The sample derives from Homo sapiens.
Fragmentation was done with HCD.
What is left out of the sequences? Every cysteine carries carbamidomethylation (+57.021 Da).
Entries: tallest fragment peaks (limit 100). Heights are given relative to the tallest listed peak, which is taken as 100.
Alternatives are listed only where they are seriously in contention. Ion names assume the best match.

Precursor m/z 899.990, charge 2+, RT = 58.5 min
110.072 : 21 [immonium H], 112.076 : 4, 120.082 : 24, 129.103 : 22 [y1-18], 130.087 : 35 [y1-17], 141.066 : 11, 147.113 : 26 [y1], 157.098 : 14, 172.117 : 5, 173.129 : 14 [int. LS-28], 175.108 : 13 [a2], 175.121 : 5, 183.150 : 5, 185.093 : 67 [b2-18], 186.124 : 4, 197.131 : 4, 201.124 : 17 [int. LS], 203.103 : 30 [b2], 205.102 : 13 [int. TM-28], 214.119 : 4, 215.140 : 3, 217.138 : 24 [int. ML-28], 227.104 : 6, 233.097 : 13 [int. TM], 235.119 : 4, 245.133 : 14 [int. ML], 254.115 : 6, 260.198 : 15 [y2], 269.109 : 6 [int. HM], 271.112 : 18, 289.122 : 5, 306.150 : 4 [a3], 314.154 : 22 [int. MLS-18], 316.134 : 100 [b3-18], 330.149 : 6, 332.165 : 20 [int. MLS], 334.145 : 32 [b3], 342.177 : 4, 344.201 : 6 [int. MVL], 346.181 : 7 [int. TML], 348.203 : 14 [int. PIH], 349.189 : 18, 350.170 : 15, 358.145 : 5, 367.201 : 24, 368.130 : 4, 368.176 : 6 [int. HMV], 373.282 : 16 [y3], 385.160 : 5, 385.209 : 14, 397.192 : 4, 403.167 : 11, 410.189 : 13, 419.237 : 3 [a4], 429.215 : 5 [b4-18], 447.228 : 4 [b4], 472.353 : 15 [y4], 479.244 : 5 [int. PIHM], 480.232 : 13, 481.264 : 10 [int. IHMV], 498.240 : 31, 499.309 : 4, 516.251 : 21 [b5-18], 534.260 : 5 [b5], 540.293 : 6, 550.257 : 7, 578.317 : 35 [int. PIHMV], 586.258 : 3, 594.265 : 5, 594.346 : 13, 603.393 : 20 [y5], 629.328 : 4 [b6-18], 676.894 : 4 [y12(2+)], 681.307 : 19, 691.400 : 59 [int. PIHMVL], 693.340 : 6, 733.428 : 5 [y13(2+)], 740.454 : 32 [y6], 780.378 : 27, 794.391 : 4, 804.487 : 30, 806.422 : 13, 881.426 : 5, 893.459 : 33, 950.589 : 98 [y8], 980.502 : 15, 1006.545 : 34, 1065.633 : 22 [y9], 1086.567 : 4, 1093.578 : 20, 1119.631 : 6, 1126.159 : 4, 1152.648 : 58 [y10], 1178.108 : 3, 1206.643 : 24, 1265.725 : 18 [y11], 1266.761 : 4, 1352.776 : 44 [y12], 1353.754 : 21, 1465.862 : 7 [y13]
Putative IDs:
- TTMLSISDPIHMVLIK, probability 90%
Elemental formula: C80H139N19O23S2
Share of listed intensity explained: 63%
Measured neutral mass: 1797.965 Da
Order not shown by the fragments: P9-I10